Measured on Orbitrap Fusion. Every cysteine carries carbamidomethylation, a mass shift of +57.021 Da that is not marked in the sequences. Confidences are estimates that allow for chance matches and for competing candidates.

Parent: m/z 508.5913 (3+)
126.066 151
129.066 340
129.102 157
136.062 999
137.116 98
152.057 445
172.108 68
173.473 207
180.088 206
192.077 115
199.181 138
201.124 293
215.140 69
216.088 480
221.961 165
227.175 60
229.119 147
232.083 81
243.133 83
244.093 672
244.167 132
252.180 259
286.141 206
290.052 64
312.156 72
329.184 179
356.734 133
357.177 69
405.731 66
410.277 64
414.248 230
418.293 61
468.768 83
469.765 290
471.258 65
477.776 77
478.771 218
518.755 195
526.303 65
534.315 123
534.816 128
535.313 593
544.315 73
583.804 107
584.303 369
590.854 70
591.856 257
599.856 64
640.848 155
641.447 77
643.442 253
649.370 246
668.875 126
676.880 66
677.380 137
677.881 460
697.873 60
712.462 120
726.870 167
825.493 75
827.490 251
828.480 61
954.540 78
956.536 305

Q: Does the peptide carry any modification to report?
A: Yes. Modification(s): phosphorylation on S8, a heavy SILAC label on R11 and a heavy SILAC label on K13.

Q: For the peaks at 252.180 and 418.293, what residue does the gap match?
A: The gap is 166.113, which matches arginine (R) with a heavy SILAC label, residue mass 166.109.

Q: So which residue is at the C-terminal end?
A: K, that is, lysine.

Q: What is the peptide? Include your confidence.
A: {"AGDLLEDS(+79.97)PKR(+10.01)PK(+8.01)": 0.99}

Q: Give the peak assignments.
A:
252.180	y2
418.293	y3
643.442	y5
405.731	y6^2
584.303	y9^2
640.848	y10^2
726.870	y12^2
129.066	b2
244.093	b3
357.177	b4
137.116	y1-18
712.462	y6-98
356.734	y6-98^2
827.490	y7-98
414.248	y7-98^2
956.536	y8-98
478.771	y8-98^2
518.755	y8-18^2
535.313	y9-98^2
591.856	y10-98^2
649.370	y11-98^2
677.881	y12-98^2
329.184	a4
199.181	internal LL-28
201.124	internal DL-28
215.140	internal LE-28
227.175	internal LL
229.119	internal DL
243.133	internal LE
286.141	internal GDL
828.480	y7-98 iso1

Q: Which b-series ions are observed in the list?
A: b2, b3 and b4.

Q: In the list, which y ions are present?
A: y2, y3, y5, y6, y9, y10 and y12.

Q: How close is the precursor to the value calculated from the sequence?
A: The deviation from the calculated m/z of 508.5910 is +0.6 ppm.